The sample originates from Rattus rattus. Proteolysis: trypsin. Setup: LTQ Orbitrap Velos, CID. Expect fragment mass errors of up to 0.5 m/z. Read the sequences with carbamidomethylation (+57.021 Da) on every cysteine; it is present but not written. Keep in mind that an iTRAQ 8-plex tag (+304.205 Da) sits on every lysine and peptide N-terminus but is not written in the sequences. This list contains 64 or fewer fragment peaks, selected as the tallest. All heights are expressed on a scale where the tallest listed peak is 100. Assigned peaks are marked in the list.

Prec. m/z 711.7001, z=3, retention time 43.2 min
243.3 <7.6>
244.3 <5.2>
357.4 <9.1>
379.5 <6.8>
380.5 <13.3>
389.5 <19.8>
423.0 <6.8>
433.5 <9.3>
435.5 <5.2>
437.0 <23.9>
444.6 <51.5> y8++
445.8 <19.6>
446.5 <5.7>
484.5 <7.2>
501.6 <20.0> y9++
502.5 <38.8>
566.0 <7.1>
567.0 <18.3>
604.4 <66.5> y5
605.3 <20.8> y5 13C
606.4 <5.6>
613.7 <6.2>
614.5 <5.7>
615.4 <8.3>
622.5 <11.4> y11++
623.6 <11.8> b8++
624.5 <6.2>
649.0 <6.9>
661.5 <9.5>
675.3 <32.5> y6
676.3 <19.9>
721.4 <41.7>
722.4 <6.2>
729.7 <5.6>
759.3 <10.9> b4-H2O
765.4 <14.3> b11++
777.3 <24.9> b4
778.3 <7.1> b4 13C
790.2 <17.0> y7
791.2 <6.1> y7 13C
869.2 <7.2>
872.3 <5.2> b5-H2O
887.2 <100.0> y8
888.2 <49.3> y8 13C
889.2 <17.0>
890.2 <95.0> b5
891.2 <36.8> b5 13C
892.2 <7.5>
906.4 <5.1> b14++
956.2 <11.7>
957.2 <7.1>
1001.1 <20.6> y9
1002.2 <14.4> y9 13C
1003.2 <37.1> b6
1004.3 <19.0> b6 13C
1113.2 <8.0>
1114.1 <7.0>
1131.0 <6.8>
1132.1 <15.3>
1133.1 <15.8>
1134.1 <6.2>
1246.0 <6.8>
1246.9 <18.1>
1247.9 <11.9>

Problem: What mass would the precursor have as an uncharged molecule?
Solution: 2132.078 Da; that is (m/z − 1.00728) times 3.

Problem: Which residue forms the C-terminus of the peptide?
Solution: Arginine (R).

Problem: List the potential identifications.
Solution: {"QENTIIENPDAPQGFR": 0.99}

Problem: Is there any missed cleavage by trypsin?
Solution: None present.